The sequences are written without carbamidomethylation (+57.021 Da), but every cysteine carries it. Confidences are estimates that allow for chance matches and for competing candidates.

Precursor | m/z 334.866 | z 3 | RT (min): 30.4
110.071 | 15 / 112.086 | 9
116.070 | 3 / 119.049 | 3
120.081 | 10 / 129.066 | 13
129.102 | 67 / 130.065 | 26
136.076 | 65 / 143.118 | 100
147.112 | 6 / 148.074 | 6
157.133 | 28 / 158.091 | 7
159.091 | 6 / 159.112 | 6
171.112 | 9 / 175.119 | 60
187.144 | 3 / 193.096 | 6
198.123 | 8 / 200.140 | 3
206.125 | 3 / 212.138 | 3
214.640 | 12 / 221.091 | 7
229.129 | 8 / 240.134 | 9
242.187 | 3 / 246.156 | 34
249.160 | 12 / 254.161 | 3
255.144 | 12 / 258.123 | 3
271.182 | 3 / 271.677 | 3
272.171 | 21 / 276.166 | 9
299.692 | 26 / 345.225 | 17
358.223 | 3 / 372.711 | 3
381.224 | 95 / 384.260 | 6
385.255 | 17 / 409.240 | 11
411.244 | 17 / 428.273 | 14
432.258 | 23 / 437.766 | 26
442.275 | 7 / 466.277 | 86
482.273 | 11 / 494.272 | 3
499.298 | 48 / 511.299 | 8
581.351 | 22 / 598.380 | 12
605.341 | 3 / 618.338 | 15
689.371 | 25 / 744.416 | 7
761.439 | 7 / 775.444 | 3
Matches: {"AGLYGLPRR": 0.98}
Explained intensity: 55%
Backbone bonds with an ion: 7 of 8
Protein: Fatty acid synthase (FASN, P49327)
Position in protein: 42-50
Organism: Homo sapiens
Measured neutral mass: 1001.576 Da
Order not fixed by the main ion series: P7-R8
Fragment assignments:
175.12: y1 +R
428.27: y3 +PR
214.64: y3^2
271.18: y4^2 +L
598.38: y5 +G
299.69: y5^2
761.44: y6 +Y
381.22: y6^2
437.77: y7^2 +L
466.28: y8^2 +G
129.07: b2 +AG
158.09: y1-NH3
411.24: y3-NH3
206.13: y3-NH3^2
581.35: y5-NH3
744.42: y6-NH3
372.71: y6-NH3^2
143.12: internal GL-CO
171.11: internal GL
193.10: internal YG-CO
221.09: internal YG
254.16: internal PR
112.09: immonium R-NH3
136.08: immonium Y
Further peaks fit a co-eluting peptide: ALKAWSVAR, charge 3, m/z 334.53; its peaks: y2 246.16, y3 345.23, b4 384.26, y4 432.26, y5 618.34, y6 689.37

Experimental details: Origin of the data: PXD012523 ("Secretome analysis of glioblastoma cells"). Taxonomy: Homo sapiens. The study asks which proteins glioblastoma cells secrete under hypoxia in a PERK-dependent way. Conditioned serum-free media from LN308 cells were collected after 72 h under hypoxia or normoxia, with or without the PERK inhibitor GSK2606414, and analysed by label-free shotgun proteomics. Conditions of this sample: strain: LN308 glioblastoma cell line; material: conditioned medium (secretome); medium: serum-free DMEM; extract: ethanol-precipitated proteins, tryptic digest. Digestion: trypsin. Instrument used: Q Exactive. Fragmentation used: HCD.